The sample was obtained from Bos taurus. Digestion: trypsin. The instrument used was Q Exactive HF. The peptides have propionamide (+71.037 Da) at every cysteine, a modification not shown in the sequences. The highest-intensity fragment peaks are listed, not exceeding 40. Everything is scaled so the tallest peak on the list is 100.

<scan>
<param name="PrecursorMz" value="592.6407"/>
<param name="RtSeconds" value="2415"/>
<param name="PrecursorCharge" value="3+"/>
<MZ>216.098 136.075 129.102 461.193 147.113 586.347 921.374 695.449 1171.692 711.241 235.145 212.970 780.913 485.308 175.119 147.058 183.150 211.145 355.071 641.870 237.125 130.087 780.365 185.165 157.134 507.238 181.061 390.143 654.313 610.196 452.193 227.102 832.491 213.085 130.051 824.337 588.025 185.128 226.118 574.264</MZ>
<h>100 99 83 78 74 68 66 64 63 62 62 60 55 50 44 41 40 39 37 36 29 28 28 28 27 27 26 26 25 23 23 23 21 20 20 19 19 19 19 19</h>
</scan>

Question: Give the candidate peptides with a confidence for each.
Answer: SQCSQPELHPLPQLK [0.99]

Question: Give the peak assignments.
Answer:
147.113  y1+
485.308  y4+
695.449  y6+
832.491  y7+
1171.692  y10+
586.347  y10++
780.913  y13++
216.098  b2+
390.143  b3+
129.102  y1-H2O+
130.087  y1-NH3+
641.870  y11-NH3++

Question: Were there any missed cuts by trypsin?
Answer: No site was missed.

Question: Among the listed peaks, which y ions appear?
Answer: y1, y4, y6, y7, y10 and y13.